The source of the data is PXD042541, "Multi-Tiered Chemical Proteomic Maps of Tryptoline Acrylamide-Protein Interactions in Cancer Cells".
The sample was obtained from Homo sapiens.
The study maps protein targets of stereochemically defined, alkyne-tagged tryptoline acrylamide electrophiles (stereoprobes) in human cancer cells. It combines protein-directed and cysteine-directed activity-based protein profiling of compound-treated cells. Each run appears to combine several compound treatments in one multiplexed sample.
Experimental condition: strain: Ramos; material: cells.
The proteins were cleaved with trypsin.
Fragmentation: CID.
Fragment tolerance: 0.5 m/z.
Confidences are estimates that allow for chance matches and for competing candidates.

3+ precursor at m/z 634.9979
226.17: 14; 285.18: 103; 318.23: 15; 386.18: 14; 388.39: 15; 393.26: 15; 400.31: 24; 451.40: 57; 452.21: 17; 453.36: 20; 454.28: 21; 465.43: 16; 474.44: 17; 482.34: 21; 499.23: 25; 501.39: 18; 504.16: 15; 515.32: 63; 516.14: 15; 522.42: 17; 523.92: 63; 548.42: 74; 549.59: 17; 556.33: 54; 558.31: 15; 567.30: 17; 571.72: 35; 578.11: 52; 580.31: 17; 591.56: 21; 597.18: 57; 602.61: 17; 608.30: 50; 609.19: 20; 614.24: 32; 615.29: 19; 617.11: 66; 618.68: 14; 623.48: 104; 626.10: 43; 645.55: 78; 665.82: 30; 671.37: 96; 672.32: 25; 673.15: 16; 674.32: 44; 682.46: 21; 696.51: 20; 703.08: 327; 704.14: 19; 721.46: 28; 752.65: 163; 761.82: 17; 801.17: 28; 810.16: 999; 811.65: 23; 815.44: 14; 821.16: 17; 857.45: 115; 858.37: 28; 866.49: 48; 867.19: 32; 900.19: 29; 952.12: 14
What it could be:
1. NGIDVDK[+304.2071]WDYFAR: 99%
Mods: a TMTpro tag on K7 | Chemical formula: C81[13C]7H128N20[15N]2O25 | Monoisotopic mass: 1901.9597 Da | Precursor mass error: +6.4 ppm | Share of listed intensity explained: 65% | From protein: Deoxynucleoside triphosphate triphosphohydrolase SAMHD1 (SAMHD1, Q9Y3Z3)
Marked peaks: 556.33 -> y4 | 671.37 -> y5 | 857.45 -> y6 | 645.55 -> y7^2 | 703.08 -> y8^2 | 752.65 -> y9^2 | 810.16 -> y10^2 | 866.49 -> y11^2 | 285.18 -> b3 | 400.31 -> b4 | 499.23 -> b5 | 614.24 -> b6 | 523.92 -> b7^2 | 617.11 -> b8^2 | 674.32 -> b9^2 | 482.34 -> b5-NH3 | 672.32 -> y5 iso1 | 858.37 -> y6 iso1